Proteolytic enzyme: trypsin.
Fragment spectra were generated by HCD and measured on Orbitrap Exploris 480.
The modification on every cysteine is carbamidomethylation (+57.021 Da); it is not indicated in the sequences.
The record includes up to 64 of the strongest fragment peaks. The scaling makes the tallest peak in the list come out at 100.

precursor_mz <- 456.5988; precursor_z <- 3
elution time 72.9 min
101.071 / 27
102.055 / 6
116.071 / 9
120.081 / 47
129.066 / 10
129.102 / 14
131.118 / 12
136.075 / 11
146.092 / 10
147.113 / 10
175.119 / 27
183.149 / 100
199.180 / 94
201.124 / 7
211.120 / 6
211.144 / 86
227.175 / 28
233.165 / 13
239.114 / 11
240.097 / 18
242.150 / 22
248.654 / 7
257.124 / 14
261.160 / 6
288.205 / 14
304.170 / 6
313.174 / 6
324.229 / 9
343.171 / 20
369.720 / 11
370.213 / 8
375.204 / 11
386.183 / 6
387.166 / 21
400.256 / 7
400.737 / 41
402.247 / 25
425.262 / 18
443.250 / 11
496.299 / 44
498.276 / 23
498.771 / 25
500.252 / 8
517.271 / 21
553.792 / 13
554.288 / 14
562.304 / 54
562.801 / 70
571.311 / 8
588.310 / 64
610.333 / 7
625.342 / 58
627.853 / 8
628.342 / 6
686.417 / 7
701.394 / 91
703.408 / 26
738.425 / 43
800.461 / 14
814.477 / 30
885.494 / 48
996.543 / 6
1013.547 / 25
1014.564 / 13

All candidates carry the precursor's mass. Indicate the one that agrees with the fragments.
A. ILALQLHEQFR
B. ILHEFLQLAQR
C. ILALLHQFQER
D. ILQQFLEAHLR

Option: D; peptide: ILQQFLEAHLR.

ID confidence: high, 99%
Assignments: 101.071 imm. Q, 102.055 imm. E, 120.081 imm. F, 175.119 y1+, 199.180 a2+, 227.175 b2+, 233.165 int(FL-CO), 242.150 int(LQ), 248.654 y4++, 257.124 int(QQ), 261.160 int(FL), 288.205 y2+, 304.170 y5-H2O++, 313.174 y5++, 369.720 y6++, 425.262 y3+, 443.250 y7++, 496.299 y4+, 498.276 y8-H2O++, 498.771 y8-NH3++, 562.304 y9-H2O++, 562.801 y9-NH3++, 571.311 y9++, 625.342 y5+, 627.853 y10++, 738.425 y6+, 885.494 y7+, 1013.547 y8+